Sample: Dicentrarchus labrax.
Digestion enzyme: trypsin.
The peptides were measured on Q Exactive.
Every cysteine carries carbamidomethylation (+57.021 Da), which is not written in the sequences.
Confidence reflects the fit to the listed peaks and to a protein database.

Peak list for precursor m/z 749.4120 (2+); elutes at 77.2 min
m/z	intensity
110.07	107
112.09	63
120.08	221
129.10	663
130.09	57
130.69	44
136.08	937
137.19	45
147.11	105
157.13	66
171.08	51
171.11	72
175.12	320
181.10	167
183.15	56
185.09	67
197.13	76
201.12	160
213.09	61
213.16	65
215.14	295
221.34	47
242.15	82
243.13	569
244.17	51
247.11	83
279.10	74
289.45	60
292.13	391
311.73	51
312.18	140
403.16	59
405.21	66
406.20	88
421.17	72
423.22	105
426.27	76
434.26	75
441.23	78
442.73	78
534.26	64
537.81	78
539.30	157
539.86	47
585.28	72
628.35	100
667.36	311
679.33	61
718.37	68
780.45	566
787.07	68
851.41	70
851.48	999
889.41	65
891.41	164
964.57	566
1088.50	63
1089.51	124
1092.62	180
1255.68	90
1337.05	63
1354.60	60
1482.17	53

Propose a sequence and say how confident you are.
LEYQLALQNLHR (99%)

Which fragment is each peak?
immonium H	110.07
immonium R-NH3	112.09
immonium Y	136.08
y1	175.12
a2	215.14
internal QL	242.15
b2	243.13
internal YQ	292.13
y2	312.18
internal EYQ-H2O	403.16
internal YQL	405.21
b3	406.20
internal EYQ	421.17
b4	534.26
y4	539.30
y10++	628.35
y5	667.36
b6	718.37
y6	780.45
y7	851.48
y8	964.57
y9	1092.62
y10	1255.68

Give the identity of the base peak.
For m/z 851.48, the assignment is y7: the last 7 residues (ALQNLHR), charge 1+.

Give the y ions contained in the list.
y1, y2, y4, y5, y6, y7, y8, y9 and y10.